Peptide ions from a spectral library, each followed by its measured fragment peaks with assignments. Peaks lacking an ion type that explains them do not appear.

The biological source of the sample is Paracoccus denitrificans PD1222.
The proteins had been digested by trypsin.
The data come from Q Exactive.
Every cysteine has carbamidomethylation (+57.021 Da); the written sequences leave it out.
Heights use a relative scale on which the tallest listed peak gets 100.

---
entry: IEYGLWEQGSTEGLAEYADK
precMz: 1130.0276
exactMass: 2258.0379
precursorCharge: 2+
peakList:
  1853.86: 8  # y(17)
  1683.76: 55  # y(15)
  1497.67: 70  # y(14)
  1479.66: 17  # y(14)-H2O
  1368.63: 49  # y(13)
  1351.61: 36  # y(13)-NH3
  1240.57: 100  # y(12)
  1183.55: 26  # y(11)
  1096.51: 19  # y(10)
  995.47: 20  # y(9)
  891.42: 7  # b(7)
  866.43: 42  # y(8)
  809.40: 6  # y(7)
  762.37: 19  # b(6)
  734.39: 5  # a(6)
  696.32: 51  # y(6)
  625.28: 27  # y(5)
  607.27: 7  # y(5)-H2O
  576.30: 18  # b(5)
  548.31: 19  # a(5)
  520.26: 8  # int(YGLW)
  496.24: 54  # y(4)
  486.23: 6  # int(GLWE)
  463.22: 62  # b(4)
  445.21: 5  # b(4)-H2O
  444.19: 8  # int(WEQ)
  435.22: 16  # a(4)
  429.21: 6  # int(LWE)
  350.14: 23  # int(EYG)
  333.18: 33  # y(3)
  316.13: 19  # int(WE)
  262.14: 26  # y(2)
  243.13: 58  # b(2)
  221.09: 5  # int(YG)
  215.14: 16  # a(2)
  159.09: 47  # W immonium
P(correct): 99%

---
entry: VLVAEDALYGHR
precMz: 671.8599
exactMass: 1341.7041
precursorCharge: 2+
peakList:
  1130.56: 36  # y(10)
  1113.54: 1  # y(10)-NH3
  1031.49: 56  # y(9)
  1014.47: 4  # y(9)-NH3
  960.45: 26  # y(8)
  831.41: 26  # y(7)
  814.38: 1  # y(7)-NH3
  716.39: 24  # y(6)
  645.35: 10  # y(5)
  565.78: 5  # y(10)^2
  532.26: 19  # y(4)
  516.25: 7  # y(9)^2
  480.73: 2  # y(8)^2
  415.19: 2  # int(VAED)
  413.24: 2  # int(LVAE)
  387.15: 2  # int(AEDA)
  383.27: 4  # b(4)
  369.20: 15  # y(3)
  316.12: 5  # int(AED)
  312.23: 17  # b(3)
  312.18: 3  # y(2)
  300.16: 6  # int(VAE)
  284.20: 4  # int(LVA)
  213.16: 100  # b(2)
  201.09: 9  # int(AE)
  185.17: 77  # a(2)
  175.12: 16  # y(1)
  171.11: 12  # int(VA)
  158.09: 2  # y(1)-NH3
  143.12: 6  # int(VA-CO)
  136.08: 6  # Y immonium
  110.07: 4  # H immonium
  102.06: 5  # E immonium
P(correct): 99%

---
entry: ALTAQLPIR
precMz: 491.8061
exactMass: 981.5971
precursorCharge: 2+
peakList:
  798.48: 59  # y(7)
  697.44: 32  # y(6)
  626.40: 31  # y(5)
  498.34: 25  # y(4)
  482.80: 4  # prec-H2O^2
  390.74: 4  # y(7)-H2O^2
  385.26: 36  # y(3)
  368.23: 9  # y(3)-NH3
  339.20: 7  # b(4)-H2O
  301.15: 5  # int(TAQ)
  286.18: 11  # b(3)
  283.14: 4  # int(TAQ-H2O)
  268.17: 12  # b(3)-H2O
  242.15: 3  # int(QL)
  215.14: 4  # int(LT)
  211.14: 3  # int(LP)
  200.10: 5  # int(AQ)
  197.13: 3  # int(LT-H2O)
  185.13: 40  # b(2)
  183.15: 3  # int(LP-CO)
  175.12: 25  # y(1)
  173.09: 14  # int(TA)
  157.13: 93  # a(2)
  155.08: 4  # int(TA-H2O)
  145.10: 12  # int(TA-CO)
  112.09: 3  # R-NH3 immonium
  101.07: 13  # Q immonium
  86.10: 100  # L/I immonium
  84.05: 12  # Q-NH3 immonium
  74.06: 9  # T immonium
  70.07: 38  # P immonium
P(correct): 99%

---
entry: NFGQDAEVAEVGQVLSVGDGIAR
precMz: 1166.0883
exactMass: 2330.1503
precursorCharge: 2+
peakList:
  1569.86: 34  # y(16)
  1470.80: 82  # y(15)
  1399.76: 48  # y(14)
  1270.71: 49  # y(13)
  1171.64: 64  # y(12)
  887.49: 47  # y(9)
  774.41: 33  # y(8)
  588.31: 59  # y(6)
  416.26: 100  # y(4)
  262.12: 14  # b(2)
  234.12: 10  # a(2)
  228.13: 11  # int(QV)
  200.14: 19  # int(QV-CO)
  175.12: 13  # y(1)
P(correct): 99%